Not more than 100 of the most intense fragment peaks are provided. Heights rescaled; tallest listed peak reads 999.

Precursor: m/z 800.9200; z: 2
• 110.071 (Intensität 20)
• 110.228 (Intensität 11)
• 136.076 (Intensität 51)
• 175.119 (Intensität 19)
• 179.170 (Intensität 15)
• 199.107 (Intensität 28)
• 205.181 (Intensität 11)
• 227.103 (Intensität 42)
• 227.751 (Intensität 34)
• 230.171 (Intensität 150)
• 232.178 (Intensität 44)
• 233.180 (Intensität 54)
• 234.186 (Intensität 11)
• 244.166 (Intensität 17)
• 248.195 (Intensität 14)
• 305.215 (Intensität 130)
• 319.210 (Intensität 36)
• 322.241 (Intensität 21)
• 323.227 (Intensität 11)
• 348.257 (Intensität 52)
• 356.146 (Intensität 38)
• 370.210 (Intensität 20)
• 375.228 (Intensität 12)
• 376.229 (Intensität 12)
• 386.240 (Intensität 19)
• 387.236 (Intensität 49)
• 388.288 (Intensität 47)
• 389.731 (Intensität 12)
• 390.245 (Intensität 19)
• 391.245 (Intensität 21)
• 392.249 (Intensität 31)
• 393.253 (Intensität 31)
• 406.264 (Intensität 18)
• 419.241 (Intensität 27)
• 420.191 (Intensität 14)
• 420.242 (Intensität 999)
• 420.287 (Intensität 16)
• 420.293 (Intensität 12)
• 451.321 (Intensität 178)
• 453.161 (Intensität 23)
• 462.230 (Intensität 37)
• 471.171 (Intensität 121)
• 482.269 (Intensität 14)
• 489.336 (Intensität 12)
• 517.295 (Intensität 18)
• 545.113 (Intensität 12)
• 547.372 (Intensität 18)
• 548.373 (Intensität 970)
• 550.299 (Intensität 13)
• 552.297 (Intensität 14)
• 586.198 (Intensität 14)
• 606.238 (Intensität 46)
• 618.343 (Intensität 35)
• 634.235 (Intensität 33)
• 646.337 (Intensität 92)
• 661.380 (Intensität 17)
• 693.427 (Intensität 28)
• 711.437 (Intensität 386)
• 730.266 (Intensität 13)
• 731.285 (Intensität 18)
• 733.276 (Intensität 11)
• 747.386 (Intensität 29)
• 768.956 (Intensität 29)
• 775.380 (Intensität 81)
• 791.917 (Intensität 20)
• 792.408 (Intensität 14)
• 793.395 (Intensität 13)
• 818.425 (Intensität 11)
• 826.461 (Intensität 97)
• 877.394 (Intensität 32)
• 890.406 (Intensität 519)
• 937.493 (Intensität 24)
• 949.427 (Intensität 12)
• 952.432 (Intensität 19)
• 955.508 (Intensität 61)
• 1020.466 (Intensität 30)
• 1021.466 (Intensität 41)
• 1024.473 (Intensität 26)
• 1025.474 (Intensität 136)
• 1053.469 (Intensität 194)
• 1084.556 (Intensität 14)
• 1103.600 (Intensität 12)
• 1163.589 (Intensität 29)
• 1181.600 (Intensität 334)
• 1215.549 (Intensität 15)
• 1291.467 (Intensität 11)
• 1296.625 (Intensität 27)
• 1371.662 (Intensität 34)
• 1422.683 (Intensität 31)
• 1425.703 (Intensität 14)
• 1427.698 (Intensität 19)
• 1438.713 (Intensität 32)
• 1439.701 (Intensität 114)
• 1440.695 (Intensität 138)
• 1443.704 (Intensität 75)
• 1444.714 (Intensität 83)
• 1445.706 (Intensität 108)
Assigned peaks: y1 +K(+304.21) (451.321), y2 +P (548.373), y3 +Y (711.437), y4 +D (826.461), y5 +E (955.508), y6 +E (1084.556), y7 +P (1181.600), b1 +(+304.21)-D (420.242), b2 +P (517.295), b3 +E (646.337), b4 +E (775.380), b5 +D (890.406), b6 +Y (1053.469), y3-H2O (693.427), y5-H2O (937.493), y7-H2O (1163.589), a1 (392.249), a3 (618.343), a4 (747.386), a6 (1025.474), precursor-H2O 2+ (791.917), precursor-NH3 2+ (792.408), internal PE-CO (199.107), internal PE (227.103), internal PEE (356.146), internal PEED (471.171), internal PEEDY (634.235), internal PEEDYP (731.285), Imm-Y (136.076), tag ion (305.215)
Putative peptide: (+304.21)-DPEEDYPK(+304.21) (0.99)
Modified residues: a TMTpro tag on the N-terminus and a TMTpro tag on K8; Molecular formula: C59[13C]14H111N11[15N]4O24; Bond coverage: 7 of 7; Source protein: Set1/Ash2 histone methyltransferase complex subunit ASH2 (ASH2L, Q9UBL3); Location: 246-253; Order not fixed by the main ion series: none

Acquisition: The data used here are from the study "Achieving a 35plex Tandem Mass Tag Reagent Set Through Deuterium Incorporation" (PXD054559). Species: Homo sapiens. Digested with trypsin. For these spectra the fragmentation method was HCD.